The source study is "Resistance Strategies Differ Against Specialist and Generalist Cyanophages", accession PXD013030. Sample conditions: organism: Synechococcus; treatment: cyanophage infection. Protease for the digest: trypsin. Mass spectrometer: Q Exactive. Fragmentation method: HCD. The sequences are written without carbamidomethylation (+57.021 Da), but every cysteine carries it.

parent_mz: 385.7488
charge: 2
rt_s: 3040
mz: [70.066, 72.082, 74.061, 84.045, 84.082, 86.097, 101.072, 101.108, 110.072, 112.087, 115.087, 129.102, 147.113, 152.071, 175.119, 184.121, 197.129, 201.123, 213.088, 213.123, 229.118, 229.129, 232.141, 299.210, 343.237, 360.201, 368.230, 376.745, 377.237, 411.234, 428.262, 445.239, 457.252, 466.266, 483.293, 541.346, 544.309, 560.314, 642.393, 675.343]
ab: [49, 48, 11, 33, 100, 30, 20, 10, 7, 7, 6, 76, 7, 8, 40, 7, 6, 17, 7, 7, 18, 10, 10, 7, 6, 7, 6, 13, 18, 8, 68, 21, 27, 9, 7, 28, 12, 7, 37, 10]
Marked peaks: 175.119 y1, 428.262 y4, 541.346 y5, 642.393 y6, 343.237 b3, 411.234 y4-17, 213.123 b2-17, 101.108 a1, 376.745 parent-18^2+, 377.237 parent-17^2+, 70.066 imm P, 72.082 imm V, 74.061 imm T, 84.082 imm K-17, 86.097 imm L/I, 112.087 imm R-17
Match: KTIPGVR
Match probability: 0.99
Monoisotopic mass: 769.4810 Da; Share of listed intensity explained: 58%; Backbone bonds with an ion: 4 of 6; Precursor neutral mass: 769.483 Da